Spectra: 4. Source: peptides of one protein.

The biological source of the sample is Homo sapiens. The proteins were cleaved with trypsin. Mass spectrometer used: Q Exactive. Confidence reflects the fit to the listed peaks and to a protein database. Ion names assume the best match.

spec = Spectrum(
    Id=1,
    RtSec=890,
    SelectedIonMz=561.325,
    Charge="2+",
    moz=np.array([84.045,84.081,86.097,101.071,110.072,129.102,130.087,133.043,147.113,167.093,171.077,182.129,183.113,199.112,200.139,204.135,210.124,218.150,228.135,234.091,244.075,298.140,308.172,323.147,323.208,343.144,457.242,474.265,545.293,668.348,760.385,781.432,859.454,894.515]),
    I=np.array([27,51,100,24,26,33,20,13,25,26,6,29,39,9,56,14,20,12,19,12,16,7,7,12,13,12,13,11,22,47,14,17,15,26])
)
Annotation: 147.113 [y1], 218.150 [y2], 474.265 [y4], 668.348 [y5], 781.432 [y6], 894.515 [y7], 228.135 [b2], 129.102 [y1-H2O], 130.087 [y1-NH3], 457.242 [y4-NH3], 210.124 [b2-H2O], 323.208 [b3-H2O], 101.071 [a1], 200.139 [a2], 308.172 [internal LH[+57.0215]], 323.147 [internal H[+57.0215]Q], 84.045 [imm. Q-NH3], 84.081 [imm. K-NH3], 86.097 [imm. L/I], 110.072 [imm. H]
Proposed peptide: QVLLH[+57.0215]QQAK (strong, 90%)

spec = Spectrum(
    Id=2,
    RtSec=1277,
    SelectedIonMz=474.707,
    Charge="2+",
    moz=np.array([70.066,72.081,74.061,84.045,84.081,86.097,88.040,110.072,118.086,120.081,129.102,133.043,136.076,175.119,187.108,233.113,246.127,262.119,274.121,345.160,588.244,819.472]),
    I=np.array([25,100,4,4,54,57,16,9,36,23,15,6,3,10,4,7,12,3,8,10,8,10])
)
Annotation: 118.086 [y1], 233.113 [y2], 274.121 [b2], 345.160 [b3], 588.244 [b5], 133.043 [a1], 246.127 [a2], 72.081 [imm. V], 84.045 [imm. E-H2O], 86.097 [imm. L/I], 88.040 [imm. D]
Proposed peptide: C[+57.0215]LAENAGDV (very strong, 99%)

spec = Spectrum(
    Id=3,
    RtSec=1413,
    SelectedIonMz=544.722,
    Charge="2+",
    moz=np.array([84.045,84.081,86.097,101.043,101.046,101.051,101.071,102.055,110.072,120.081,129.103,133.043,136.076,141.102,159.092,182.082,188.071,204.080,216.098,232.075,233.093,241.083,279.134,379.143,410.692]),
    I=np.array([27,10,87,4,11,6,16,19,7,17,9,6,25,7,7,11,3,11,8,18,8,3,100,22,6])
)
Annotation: 182.082 [y1], 279.134 [y2], 232.075 [b2], 379.143 [b3], 133.043 [a1], 204.080 [a2], 216.098 [internal SQ], 84.045 [imm. E-H2O], 101.071 [imm. Q], 102.055 [imm. E], 120.081 [imm. F], 136.076 [imm. Y]
Proposed peptide: C[+57.0215]AFSSQEPY (very strong, 98%)

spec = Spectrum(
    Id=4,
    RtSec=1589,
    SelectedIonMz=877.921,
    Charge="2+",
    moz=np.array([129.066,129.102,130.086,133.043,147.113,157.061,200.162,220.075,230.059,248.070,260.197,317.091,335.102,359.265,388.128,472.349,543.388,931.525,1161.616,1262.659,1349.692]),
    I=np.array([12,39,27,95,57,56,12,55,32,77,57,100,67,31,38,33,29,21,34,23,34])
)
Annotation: 147.113 [y1], 260.197 [y2], 359.265 [y3], 472.349 [y4], 543.388 [y5], 931.525 [y8], 1161.616 [y10], 1262.659 [y11], 1349.692 [y12], 248.070 [b2], 335.102 [b3], 129.102 [y1-H2O], 130.086 [y1-NH3], 230.059 [b2-H2O], 317.091 [b3-H2O], 388.128 [b4-H2O], 133.043 [a1], 220.075 [a2]
Proposed peptide: C[+57.0215]SSASTTEDC[+57.0215]IALVLK (very strong, 99%)

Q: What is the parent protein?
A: Lactotransferrin (LTF, P02788).

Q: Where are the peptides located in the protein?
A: CAFSSQEPY (200-208), CSSASTTEDCIALVLK (390-405), CLAENAGDV (553-561), QVLLHQQAK (630-638).

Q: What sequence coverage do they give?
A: Coverage by residue: 43 of 710 (6%).